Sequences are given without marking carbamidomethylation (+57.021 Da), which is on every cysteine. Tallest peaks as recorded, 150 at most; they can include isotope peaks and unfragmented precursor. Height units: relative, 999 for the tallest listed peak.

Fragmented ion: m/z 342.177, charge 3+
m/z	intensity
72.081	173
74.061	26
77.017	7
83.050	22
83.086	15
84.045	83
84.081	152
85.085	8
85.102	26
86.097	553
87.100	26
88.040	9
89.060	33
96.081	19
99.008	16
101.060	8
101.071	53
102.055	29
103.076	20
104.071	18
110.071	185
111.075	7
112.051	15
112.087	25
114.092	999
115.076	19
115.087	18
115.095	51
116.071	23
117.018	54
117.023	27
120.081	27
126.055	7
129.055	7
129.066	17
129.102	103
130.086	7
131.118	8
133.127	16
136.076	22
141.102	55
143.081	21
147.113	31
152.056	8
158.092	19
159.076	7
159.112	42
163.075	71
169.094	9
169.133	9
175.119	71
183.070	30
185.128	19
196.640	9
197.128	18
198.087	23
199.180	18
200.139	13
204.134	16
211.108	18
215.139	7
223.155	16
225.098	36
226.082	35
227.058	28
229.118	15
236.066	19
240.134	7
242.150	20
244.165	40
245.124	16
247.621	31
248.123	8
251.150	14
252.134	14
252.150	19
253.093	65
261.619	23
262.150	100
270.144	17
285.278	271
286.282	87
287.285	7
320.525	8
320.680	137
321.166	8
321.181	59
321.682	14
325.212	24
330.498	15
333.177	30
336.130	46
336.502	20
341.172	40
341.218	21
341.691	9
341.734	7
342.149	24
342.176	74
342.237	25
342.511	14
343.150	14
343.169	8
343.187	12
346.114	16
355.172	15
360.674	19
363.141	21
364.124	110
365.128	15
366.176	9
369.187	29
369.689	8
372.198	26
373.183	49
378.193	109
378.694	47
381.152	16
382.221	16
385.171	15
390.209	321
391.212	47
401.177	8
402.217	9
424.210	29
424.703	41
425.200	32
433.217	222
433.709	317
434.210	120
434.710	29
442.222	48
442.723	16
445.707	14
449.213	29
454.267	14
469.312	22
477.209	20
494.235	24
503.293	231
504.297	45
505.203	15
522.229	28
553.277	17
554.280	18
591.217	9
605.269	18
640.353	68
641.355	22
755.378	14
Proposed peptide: [Acetyl]-VQDHIQSR
Assignment confidence: 99%
Other possibilities: -
Intensity explained: 66%
Measured neutral mass: 1023.509 Da
Stretches of unproven order: none
Ions assigned: Imm-V = 72.081; Imm-Q-NH3 = 84.045; Imm-L/I = 86.097; Imm-L/I 13C = 87.100; Imm-D = 88.040; Imm-Q = 101.071; Imm-H = 110.071; Imm-H 13C = 111.075; Imm-R-NH3 = 112.087; a1 = 114.092; a1 13C = 115.095; y1-NH3 = 158.092; y1 = 175.119; internal-HI-CO = 223.155; internal-DH-CO = 225.098; a2 = 242.150; y2-NH3 = 245.124; internal-HI = 251.150; b2-H2O = 252.134; y4^2+ = 252.150; internal-DH = 253.093; b4^2+ = 261.619; y2 = 262.150; b2 = 270.144; y5^2+ = 320.680; y5^2+ 13C = 321.181; y5^2+ 13C2 = 321.682; precursor-NH3^3+ = 336.502; precursor^3+ = 342.176; precursor^3+ 13C = 342.511; internal-DHI = 366.176; y6-H2O^2+ = 369.187; y6-H2O^2+ 13C = 369.689; y3-H2O = 372.198; y3-NH3 = 373.183; y6^2+ = 378.193; y6^2+ 13C = 378.694; internal-QDH = 381.152; b3 = 385.171; y3 = 390.209; y3 13C = 391.212; y7-H2O^2+ = 433.217; y7-NH3^2+ = 433.709; y7-NH3^2+ 13C = 434.210; y7-NH3^2+ 13C2 = 434.710; y7^2+ = 442.222; y7^2+ 13C = 442.723; a4 = 494.235; y4 = 503.293; y4 13C = 504.297; b4-NH3 = 505.203; b4 = 522.229; y5 = 640.353; y5 13C = 641.355; y6 = 755.378

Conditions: The sample material stems from Homo sapiens. Sample conditions: strain: A549; material: cells; treatment: TNF-alpha; extract: FLAG-TNF receptor complex pull-down, in-gel digestion; method: SILAC labelling; fraction: 5. Digestion of the proteins employed trypsin. Method used for fragmentation: HCD.